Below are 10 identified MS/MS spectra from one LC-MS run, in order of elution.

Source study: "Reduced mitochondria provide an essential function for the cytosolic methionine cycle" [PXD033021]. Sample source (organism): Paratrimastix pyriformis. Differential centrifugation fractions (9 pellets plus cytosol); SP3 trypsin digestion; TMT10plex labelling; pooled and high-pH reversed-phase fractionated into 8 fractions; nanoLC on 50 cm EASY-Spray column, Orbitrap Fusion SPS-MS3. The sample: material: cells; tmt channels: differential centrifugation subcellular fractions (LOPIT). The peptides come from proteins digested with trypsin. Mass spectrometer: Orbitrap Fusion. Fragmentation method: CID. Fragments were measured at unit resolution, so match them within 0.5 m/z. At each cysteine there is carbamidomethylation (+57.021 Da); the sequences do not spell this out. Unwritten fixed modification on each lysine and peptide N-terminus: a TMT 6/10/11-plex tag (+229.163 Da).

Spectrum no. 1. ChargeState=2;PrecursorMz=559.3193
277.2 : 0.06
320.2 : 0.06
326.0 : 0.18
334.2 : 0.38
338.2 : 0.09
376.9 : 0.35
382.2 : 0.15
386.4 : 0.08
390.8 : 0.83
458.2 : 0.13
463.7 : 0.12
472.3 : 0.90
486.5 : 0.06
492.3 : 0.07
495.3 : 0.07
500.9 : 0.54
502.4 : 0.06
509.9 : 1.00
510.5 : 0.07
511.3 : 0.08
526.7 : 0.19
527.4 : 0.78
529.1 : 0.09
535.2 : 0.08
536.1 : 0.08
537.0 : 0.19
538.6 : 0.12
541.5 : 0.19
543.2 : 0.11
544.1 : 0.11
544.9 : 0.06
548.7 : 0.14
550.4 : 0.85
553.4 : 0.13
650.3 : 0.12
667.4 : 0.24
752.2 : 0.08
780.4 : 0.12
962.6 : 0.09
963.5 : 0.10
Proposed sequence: RGSHIYGV
Assignment confidence: 0.95
Monoisotopic mass: 1116.6243 Da; Precursor error: -0.2 ppm; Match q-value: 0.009; Protein's organism: Paratrimastix pyriformis; Observed mass: 1116.624 Da
Peaks accounted for:
320.2 → y3-H2O
334.2 → b4++
338.2 → y3
386.4 → b1
390.8 → b5++
472.3 → b6++
500.9 → b7++
502.4 → a3
550.4 → parent-H2O++
650.3 → b4-NH3
667.4 → b4
780.4 → b5

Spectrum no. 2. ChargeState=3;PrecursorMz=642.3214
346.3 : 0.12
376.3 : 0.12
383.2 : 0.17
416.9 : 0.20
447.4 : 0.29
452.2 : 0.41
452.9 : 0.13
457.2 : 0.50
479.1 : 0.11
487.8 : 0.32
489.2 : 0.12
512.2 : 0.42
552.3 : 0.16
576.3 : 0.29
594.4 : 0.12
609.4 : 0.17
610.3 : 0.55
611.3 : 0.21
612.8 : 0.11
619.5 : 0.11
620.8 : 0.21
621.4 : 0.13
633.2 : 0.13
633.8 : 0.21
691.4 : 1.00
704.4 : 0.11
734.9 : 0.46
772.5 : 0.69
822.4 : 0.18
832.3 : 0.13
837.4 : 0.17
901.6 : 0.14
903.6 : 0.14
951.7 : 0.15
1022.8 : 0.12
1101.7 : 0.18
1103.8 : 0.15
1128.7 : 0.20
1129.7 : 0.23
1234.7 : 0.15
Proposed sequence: GTTSQQAAEMPHPQGR
Assignment confidence: 0.99
Monoisotopic mass: 1923.9424 Da; Precursor error: -0.0 ppm; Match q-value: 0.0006; Protein's organism: Paratrimastix pyriformis; Observed mass: 1923.942 Da
Peaks accounted for:
346.3 → y6++
457.2 → y4
487.8 → b8++
489.2 → b3
512.2 → y9++
552.3 → b9++
576.3 → b4
594.4 → y5
691.4 → y6
704.4 → b5
734.9 → b12++
822.4 → y7
832.3 → b6
903.6 → b7
1103.8 → b9
1234.7 → b10

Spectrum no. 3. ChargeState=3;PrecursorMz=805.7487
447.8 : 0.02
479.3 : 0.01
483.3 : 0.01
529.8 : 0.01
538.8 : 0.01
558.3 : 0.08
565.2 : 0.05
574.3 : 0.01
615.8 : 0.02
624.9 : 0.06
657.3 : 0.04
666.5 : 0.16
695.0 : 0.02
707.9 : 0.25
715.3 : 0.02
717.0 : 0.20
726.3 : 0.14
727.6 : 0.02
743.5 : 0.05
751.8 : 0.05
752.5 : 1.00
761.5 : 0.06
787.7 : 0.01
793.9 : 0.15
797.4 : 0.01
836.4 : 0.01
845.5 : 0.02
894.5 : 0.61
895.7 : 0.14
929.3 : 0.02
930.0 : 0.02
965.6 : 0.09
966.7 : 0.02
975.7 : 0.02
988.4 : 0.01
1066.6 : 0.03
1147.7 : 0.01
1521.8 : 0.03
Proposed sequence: TASNEATATATTTAPAPAPTQGR
Assignment confidence: 0.90
Monoisotopic mass: 2414.2240 Da; Precursor error: +0.1 ppm; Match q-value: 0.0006; Protein's organism: Paratrimastix pyriformis; Observed mass: 2414.224 Da
Peaks accounted for:
447.8 → y9++
558.3 → y5
615.8 → b11-H2O++
624.9 → b11++
666.5 → b12-H2O++
717.0 → b13-H2O++
726.3 → y7 or b13++
752.5 → b14-H2O++
761.5 → b14++
797.4 → y8
894.5 → y9
895.7 → y9 isotope
929.3 → b18++
965.6 → y10
966.7 → y10 isotope
1066.6 → y11
1521.8 → b14

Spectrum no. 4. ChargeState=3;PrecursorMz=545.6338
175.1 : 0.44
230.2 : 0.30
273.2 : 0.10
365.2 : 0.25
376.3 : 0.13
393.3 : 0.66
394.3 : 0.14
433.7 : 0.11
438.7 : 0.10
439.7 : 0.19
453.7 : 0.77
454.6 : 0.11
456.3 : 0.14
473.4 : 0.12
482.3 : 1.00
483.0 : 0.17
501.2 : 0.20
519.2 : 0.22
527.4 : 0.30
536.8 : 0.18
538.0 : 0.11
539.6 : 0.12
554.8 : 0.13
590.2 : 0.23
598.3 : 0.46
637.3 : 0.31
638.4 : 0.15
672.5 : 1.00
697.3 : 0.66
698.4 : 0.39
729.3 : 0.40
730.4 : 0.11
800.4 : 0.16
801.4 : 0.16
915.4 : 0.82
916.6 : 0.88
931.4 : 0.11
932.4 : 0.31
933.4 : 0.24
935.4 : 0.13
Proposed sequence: ALEEPHMAALAPR
Assignment confidence: 0.99
Monoisotopic mass: 1633.8813 Da; Precursor error: -1.1 ppm; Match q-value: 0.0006; Protein's organism: Paratrimastix pyriformis; Observed mass: 1633.880 Da
Peaks accounted for:
175.1 → y1
273.2 → a1
365.2 → y7++ or y10+++
433.7 → y8++
453.7 → b6++
456.3 → y4
482.3 → y9++
519.2 → b7++
527.4 → y5
554.8 → b8++
590.2 → b9++
598.3 → y6
672.5 → b4
729.3 → y7
730.4 → y7 isotope

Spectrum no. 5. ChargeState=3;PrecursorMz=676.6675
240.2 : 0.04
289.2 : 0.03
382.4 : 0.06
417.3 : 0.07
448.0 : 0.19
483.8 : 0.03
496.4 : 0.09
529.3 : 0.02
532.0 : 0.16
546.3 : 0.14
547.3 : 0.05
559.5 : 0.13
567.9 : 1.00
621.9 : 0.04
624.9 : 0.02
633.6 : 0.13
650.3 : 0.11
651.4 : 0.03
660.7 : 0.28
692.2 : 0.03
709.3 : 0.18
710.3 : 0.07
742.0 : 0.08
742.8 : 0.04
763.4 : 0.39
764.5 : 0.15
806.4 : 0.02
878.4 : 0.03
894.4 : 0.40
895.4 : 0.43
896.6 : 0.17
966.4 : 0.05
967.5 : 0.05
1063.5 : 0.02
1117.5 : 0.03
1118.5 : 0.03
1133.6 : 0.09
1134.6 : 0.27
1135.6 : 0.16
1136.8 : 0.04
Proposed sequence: DSFAIMPAAWYEQNR
Assignment confidence: 0.99
Monoisotopic mass: 2026.9774 Da; Precursor error: +1.6 ppm; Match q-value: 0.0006; Protein's organism: Paratrimastix pyriformis; Observed mass: 2026.981 Da
Peaks accounted for:
289.2 → y2
417.3 → y3
448.0 → b6++ or y6++
483.8 → y7++
496.4 → b7++
529.3 → y4-NH3
532.0 → b8++
546.3 → y4
547.3 → y4 isotope
567.9 → y9++
633.6 → y10++
650.3 → b4
660.7 → b10++
692.2 → y5-NH3
709.3 → y5
710.3 → y5 isotope
742.0 → b11++
763.4 → b5
764.5 → b5 isotope
806.4 → b12++
878.4 → y6-NH3
894.4 → b6
895.4 → y6
896.6 → y6 isotope
966.4 → y7
1117.5 → y9-NH3
1133.6 → b9
1134.6 → y9
1135.6 → y9 isotope

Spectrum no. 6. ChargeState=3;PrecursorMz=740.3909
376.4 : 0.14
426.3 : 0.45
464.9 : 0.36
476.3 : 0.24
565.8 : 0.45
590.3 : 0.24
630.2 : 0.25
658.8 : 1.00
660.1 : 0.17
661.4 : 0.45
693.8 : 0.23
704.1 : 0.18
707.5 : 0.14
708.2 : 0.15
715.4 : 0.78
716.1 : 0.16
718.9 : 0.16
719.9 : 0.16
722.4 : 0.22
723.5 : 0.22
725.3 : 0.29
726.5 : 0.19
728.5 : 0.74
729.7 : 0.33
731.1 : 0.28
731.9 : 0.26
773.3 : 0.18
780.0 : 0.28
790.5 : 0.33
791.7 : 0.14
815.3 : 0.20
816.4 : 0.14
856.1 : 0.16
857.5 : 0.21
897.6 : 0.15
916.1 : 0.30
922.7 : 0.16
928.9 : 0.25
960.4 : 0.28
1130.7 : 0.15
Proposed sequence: IADSGALAMAEGLEANSTLR
Assignment confidence: 0.90
Monoisotopic mass: 2218.1466 Da; Precursor error: +1.9 ppm; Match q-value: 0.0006; Protein's organism: Paratrimastix pyriformis; Observed mass: 2218.151 Da
Peaks accounted for:
464.9 → b8++
476.3 → y4
565.8 → b10++
590.3 → y5
658.8 → b12++
661.4 → y6
715.4 → b13++
773.3 → y7-NH3
780.0 → b14++
790.5 → y7
791.7 → y7 isotope
815.3 → b15++
857.5 → b7
916.1 → b17++
960.4 → y9
1130.7 → b10

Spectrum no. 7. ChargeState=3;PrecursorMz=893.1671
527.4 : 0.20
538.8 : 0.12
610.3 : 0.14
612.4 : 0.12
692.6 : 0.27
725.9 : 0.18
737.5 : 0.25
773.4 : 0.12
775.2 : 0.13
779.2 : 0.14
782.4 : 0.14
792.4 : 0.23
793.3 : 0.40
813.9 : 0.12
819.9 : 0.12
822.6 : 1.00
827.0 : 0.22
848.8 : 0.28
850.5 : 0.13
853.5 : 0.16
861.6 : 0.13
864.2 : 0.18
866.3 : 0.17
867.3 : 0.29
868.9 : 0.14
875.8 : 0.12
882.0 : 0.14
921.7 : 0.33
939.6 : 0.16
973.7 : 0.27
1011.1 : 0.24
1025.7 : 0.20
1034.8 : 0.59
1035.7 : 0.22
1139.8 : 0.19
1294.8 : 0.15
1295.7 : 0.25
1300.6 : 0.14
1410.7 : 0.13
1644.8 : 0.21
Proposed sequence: AILPILALPHDGPDGDAATPLPQR
Assignment confidence: 0.99
Monoisotopic mass: 2676.4802 Da; Precursor error: -0.3 ppm; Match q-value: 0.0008; Protein's organism: Paratrimastix pyriformis; Observed mass: 2676.479 Da
Peaks accounted for:
527.4 → b3
610.3 → y5
692.6 → b11++
737.5 → b5
782.4 → y7
793.3 → y23+++
822.6 → y16++
827.0 → b14++
850.5 → b6
853.5 → y8
921.7 → b7
939.6 → b17-H2O++
1025.7 → y10 or b19-H2O++
1034.8 → b8 or b19++
1139.8 → b21++
1294.8 → y13

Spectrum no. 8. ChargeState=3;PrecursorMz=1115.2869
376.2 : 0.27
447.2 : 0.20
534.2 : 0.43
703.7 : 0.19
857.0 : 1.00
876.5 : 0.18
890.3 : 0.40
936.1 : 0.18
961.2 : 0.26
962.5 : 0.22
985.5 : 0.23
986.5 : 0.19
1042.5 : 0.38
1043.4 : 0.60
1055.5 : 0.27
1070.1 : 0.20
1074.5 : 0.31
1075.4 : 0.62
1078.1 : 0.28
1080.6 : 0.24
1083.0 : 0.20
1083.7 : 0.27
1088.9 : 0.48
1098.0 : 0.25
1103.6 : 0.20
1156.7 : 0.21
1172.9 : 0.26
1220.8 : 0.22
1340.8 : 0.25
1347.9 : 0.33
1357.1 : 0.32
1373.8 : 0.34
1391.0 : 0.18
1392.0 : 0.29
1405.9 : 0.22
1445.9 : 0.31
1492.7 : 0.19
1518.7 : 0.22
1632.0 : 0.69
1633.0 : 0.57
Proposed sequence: LQLAGYCAQLGLNPGLATTGPAATAAVSAK
Assignment confidence: 0.90
Monoisotopic mass: 3342.8375 Da; Precursor error: +0.4 ppm; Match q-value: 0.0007; Protein's organism: Paratrimastix pyriformis; Observed mass: 3342.839 Da
Peaks accounted for:
376.2 → y1
447.2 → y2
534.2 → y3
857.0 → y17++
876.5 → y7
985.5 → b17++
1055.5 → y21++
1172.9 → y11
1347.9 → b10
1405.9 → b27++
1445.9 → y14
1632.0 → b13
1633.0 → b13 isotope

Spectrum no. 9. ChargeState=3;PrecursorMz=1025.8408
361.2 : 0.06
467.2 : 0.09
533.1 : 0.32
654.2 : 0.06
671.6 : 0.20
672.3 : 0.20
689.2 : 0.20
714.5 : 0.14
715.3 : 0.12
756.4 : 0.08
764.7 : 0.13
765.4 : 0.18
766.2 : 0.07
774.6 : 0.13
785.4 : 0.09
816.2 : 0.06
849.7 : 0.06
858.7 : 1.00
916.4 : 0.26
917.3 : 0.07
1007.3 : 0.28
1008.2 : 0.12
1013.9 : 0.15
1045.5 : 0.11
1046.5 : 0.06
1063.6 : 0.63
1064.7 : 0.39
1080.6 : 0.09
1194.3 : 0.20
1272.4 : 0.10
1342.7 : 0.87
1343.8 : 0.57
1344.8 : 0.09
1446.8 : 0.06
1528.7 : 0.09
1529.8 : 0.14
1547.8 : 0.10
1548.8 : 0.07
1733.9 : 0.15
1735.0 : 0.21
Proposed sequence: STPAGAAMFPGGTATWPSLDQLGVGDGER
Assignment confidence: 0.90
Monoisotopic mass: 3074.4970 Da; Precursor error: +1.1 ppm; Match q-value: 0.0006; Protein's organism: Paratrimastix pyriformis; Observed mass: 3074.501 Da
Peaks accounted for:
361.2 → y3
533.1 → y5
672.3 → y7-NH3
714.5 → b6
764.7 → y14++
774.6 → b15++
785.4 → y8-NH3 or b7
858.7 → b16-H2O++
916.4 → b8 or b17++
1007.3 → y20++ or b19-H2O++
1045.5 → y10
1046.5 → y10 isotope
1063.6 → b9
1064.7 → b9 isotope
1080.6 → y21++
1194.3 → b22++
1272.4 → b24++ or y26-H2O++
1342.7 → y13
1343.8 → y13 isotope
1446.8 → b14
1528.7 → y14
1529.8 → b15-H2O
1547.8 → b15
1548.8 → b15 isotope
1733.9 → b16

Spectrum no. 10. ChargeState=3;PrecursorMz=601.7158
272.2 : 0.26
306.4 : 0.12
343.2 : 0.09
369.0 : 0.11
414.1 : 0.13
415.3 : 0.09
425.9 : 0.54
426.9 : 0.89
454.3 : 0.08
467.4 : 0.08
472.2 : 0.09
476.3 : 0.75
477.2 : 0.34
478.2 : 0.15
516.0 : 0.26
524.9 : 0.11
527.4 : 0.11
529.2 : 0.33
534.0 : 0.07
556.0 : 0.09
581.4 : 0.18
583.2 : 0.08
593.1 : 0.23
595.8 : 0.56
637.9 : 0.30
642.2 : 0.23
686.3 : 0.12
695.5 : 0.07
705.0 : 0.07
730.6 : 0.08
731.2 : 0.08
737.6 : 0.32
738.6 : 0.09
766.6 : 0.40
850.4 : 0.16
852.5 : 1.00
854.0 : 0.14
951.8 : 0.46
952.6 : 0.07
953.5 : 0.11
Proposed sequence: LALPLLTPLLDAAPR
Assignment confidence: 0.99
Monoisotopic mass: 1802.1232 Da; Precursor error: +1.3 ppm; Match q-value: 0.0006; Protein's organism: Paratrimastix pyriformis; Observed mass: 1802.126 Da
Peaks accounted for:
272.2 → y2
343.2 → y3 or b1
414.1 → y4 or b2
426.9 → y8++
467.4 → b7-H2O++
476.3 → b7++
516.0 → b8-H2O++
524.9 → b8++ or y10-H2O++
527.4 → b3
529.2 → y5
534.0 → y10++
581.4 → b9++ or y11-H2O++
595.8 → parent-H2O+++
637.9 → b10++
642.2 → y6
731.2 → b12++ or y14++
737.6 → b5
738.6 → b5 isotope
766.6 → b13++
850.4 → b6
852.5 → y8
951.8 → b7
952.6 → b7 isotope
953.5 → y9